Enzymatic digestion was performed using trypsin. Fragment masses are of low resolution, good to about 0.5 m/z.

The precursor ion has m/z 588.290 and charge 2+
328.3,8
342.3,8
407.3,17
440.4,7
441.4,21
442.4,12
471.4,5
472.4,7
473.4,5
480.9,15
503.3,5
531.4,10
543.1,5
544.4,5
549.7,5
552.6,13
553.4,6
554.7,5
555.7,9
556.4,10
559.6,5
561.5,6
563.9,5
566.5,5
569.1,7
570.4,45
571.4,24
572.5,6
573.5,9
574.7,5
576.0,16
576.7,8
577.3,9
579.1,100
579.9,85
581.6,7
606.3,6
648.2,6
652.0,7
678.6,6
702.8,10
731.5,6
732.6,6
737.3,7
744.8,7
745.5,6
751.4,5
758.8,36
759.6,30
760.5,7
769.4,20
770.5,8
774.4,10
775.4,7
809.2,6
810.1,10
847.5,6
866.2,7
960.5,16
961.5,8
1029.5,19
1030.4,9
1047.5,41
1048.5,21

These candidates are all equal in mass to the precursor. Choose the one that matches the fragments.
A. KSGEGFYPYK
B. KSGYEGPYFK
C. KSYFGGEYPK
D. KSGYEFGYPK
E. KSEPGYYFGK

Answer: A

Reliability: 0.99
Peak labels:
y3 407.3
y4 570.4
y6 774.4
y8 960.5
y8++ 480.9
y9 1047.5
b6 606.3
b7 769.4
b9 1029.5
y4-NH3 553.4
b7-H2O 751.4
parent-H2O++ 579.1
b7 13C 770.5
y6 13C 775.4
y8 13C 961.5
b9 13C 1030.4
y9 13C 1048.5